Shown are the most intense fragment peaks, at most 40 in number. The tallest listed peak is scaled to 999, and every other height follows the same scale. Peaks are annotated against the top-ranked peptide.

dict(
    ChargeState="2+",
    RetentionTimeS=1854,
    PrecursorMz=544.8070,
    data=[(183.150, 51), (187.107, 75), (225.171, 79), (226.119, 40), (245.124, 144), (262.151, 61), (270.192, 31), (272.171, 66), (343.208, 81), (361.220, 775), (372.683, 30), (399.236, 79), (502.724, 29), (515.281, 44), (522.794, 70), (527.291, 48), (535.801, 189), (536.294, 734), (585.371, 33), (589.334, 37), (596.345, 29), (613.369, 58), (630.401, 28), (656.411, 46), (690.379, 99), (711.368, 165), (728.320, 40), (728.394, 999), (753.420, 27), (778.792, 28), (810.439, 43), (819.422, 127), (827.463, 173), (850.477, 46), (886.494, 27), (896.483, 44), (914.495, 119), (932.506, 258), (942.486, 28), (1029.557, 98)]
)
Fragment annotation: y_2+ at 262.15 | y_3+ at 361.22 | y_5+ at 589.33 | y_6+ at 690.38 | y_7+ at 819.42 | y_8+ at 932.51 | b_2+ at 270.19 | b_3+ at 399.24 | b_5+ at 613.37 | b_6+ at 728.39 | b_7+ at 827.46 | b_8+ at 914.50 | y_2-NH3+ at 245.12 | y_3-H2O+ at 343.21 | b_5-NH3+ at 596.35 | b_6-NH3+ at 711.37 | b_7-NH3+ at 810.44 | b_8-H2O+ at 896.48 | a_5+ at 585.37 | prec-H2O++ at 535.80 | prec-NH3++ at 536.29 | int(VS) at 187.11
Possible peptides:
1. RLETIDVSR (99%)
Chemical formula: C45H81N15O16
Mass error: +0.8 ppm
Matched intensity: 84%
Cleavages seen: 8 of 8
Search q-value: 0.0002
Observed mass: 1087.599 Da
Order not fixed by the main ion series: none

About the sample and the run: The analysed material came from Chlorobaculum tepidum TLS. Sample details: material: extracellular sulfur globules; time: 40 hours post incubation. For digestion, trypsin was used. Acquired with HCD fragmentation.